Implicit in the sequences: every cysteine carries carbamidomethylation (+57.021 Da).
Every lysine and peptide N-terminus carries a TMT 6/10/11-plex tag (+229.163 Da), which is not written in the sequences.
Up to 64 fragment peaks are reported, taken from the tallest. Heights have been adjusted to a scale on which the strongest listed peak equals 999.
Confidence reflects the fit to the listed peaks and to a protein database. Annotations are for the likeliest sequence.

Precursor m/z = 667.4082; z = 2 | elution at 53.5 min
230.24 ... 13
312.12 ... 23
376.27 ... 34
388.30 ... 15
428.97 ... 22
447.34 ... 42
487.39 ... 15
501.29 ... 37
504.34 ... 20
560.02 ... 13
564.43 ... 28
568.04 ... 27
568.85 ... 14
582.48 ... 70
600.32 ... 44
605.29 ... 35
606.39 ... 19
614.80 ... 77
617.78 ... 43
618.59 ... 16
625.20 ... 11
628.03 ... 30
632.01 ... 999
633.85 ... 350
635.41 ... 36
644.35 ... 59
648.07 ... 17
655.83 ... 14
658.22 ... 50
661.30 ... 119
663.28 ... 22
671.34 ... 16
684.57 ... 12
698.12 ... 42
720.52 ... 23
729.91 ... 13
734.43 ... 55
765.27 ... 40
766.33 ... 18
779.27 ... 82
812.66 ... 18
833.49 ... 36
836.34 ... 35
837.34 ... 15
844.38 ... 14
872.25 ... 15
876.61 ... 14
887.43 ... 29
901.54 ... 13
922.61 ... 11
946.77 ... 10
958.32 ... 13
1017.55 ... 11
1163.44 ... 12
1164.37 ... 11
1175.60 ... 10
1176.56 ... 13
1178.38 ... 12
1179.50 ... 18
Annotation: 376.27 is y1, 447.34 is y2, 663.28 is y4, 734.43 is y5, 833.49 is y6, 501.29 is b3, 600.32 is b4, 887.43 is b7, 582.48 is b4-H2O
Possible peptides:
- SALVASEAK	90%
Intensity explained: 13%; Organism: Mus musculus; Precursor neutral mass: 1332.802 Da; Order not fixed by the main ion series: S1-L3, S6-E7

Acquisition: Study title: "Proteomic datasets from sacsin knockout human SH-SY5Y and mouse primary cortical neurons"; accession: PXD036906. This one is from Mus musculus. The proteins had been digested by trypsin. Fragmented using CID. The fragment scans are low resolution (about ±0.5 m/z).